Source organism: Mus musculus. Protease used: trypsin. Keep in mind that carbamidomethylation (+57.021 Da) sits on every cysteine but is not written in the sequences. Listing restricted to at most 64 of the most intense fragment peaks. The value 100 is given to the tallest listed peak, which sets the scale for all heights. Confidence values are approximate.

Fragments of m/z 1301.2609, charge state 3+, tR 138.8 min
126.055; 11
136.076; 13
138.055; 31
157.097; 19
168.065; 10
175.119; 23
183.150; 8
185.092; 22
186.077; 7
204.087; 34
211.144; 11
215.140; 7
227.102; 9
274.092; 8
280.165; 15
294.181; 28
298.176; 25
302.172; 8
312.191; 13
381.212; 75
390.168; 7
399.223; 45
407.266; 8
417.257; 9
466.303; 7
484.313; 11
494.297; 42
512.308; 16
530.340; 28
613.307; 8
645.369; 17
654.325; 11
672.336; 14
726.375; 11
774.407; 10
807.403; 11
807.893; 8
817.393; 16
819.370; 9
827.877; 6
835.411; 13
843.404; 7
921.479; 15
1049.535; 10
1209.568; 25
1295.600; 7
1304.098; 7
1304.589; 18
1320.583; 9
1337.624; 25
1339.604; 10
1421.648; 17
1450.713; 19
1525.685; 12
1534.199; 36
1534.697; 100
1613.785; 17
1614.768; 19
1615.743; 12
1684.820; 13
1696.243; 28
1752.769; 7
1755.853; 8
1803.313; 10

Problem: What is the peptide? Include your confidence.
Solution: SPLTICYPEYAGSNTYEEAAAYIQCQFEDLNKR (0.99)

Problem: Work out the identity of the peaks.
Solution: Y immonium at 136.076, a2 at 157.097, y1 at 175.119, int PL-CO at 183.150, b2 at 185.092, int PL at 211.144, int LT at 215.140, int PE at 227.102, b3-H2O at 280.165, int PLT-H2O at 294.181, b3 at 298.176, int PLT at 312.191, b4-H2O at 381.212, int YPE at 390.168, b4 at 399.223, y3 at 417.257, a5 at 484.313, b5-H2O at 494.297, b5 at 512.308, y4 at 530.340, y5 at 645.369, b6-H2O at 654.325, b6 at 672.336, y6 at 774.407, y12++ at 807.403, b7-H2O at 817.393, b7 at 835.411, y7 at 921.479, y8 at 1049.535, y9 at 1209.568, b11 at 1295.600, y22++ at 1304.098, y22++ 13C at 1304.589, y10-NH3 at 1320.583, y10 at 1337.624, y23++ at 1339.604, b13-H2O at 1421.648, y11 at 1450.713, y26-NH3++ at 1525.685, y26++ at 1534.199, y26++ 13C at 1534.697, y12 at 1613.785, y27++ at 1615.743, y13 at 1684.820, y14 at 1755.853

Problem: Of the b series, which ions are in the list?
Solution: b2, b3, b4, b5, b6, b7 and b11.

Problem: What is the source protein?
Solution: Guanine nucleotide-binding protein G(i) subunit alpha-1 (Gnai1, B2RSH2), residues 281 to 313.

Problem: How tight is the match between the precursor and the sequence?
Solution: Using the theoretical m/z of 1301.2610, one obtains an error of -0.1 ppm.

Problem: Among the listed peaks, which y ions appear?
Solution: y1, y3, y4, y5, y6, y7, y8, y9, y10, y11, y12, y13, y14, y22, y23, y26 and y27.